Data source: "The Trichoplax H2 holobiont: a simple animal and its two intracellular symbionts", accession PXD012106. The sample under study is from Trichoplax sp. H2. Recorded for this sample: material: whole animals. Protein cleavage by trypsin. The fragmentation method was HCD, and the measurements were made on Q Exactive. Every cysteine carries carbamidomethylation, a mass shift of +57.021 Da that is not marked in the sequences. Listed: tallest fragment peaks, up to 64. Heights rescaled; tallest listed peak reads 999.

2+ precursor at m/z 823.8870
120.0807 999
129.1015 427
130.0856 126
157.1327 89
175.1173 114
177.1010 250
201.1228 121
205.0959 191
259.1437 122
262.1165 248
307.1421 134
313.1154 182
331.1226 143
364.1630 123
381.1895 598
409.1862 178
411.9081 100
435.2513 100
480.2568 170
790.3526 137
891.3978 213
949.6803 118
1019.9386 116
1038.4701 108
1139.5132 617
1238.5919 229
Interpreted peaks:
790.3526,y7
891.3978,y8 +T
1038.4701,y9 +F
1139.5132,y10 +T
1238.5919,y11 +V
205.0959,b2 +GF
262.1165,b3 +G
409.1862,b4 +F
129.1015,y1-18
130.0856,y1-17
177.1010,a2
381.1895,a4
201.1228,int(VT)
120.0807,imm. F
Peptide candidates:
#1 GFGFVTFTDADNVEK 0.99
Chemical formula: C75H107N17O25; Calculated monoisotopic mass: 1645.7624 Da; Matched intensity: 75%; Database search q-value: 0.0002; Precursor neutral mass: 1645.759 Da; Stretches of unproven order: G1-F2, D9-K15